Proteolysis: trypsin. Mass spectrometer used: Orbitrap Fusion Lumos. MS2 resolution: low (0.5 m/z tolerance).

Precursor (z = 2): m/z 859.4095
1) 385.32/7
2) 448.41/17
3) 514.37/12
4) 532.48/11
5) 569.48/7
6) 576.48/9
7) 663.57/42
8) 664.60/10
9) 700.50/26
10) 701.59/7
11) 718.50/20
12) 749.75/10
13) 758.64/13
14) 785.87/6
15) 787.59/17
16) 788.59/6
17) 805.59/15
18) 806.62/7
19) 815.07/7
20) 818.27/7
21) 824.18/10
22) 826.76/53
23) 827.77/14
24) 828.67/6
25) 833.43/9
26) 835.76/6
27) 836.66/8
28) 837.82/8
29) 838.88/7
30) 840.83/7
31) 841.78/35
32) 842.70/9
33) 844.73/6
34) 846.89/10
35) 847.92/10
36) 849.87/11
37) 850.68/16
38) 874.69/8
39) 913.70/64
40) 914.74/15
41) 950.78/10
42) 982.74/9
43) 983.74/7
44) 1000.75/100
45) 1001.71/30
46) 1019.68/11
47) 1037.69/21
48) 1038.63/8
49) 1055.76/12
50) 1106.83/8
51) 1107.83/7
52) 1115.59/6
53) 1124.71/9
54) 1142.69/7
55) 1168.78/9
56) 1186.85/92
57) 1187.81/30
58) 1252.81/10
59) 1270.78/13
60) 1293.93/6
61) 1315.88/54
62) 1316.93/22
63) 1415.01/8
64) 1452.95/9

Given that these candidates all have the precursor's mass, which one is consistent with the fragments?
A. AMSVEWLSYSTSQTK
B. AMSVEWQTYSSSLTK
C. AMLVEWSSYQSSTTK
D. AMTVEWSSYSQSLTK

The answer is D.

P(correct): 99%
What each peak is: b4-H2O 385.32, y4 448.41, b5-H2O 514.37, b5 532.48, y5 576.48, y6 663.57, y6 M+1 664.60, b6-H2O 700.50, b6-H2O M+1 701.59, b6 718.50, y13-H2O²⁺ 749.75, y13²⁺ 758.64, b7-H2O 787.59, b7 805.59, b7 M+1 806.62, y14-H2O²⁺ 815.07, y14²⁺ 824.18, y7 826.76, y7 M+1 827.77, p-H2O²⁺ 850.68, b8-H2O 874.69, y8 913.70, y8 M+1 914.74, y9-H2O 982.74, y9 1000.75, y9 M+1 1001.71, b9-H2O 1037.69, b9-H2O M+1 1038.63, b9 1055.76, b10-H2O 1124.71, b10 1142.69, y10-H2O 1168.78, y10 1186.85, y10 M+1 1187.81, b11-H2O 1252.81, b11 1270.78, y11 1315.88, y11 M+1 1316.93, y12 1415.01, b13-H2O 1452.95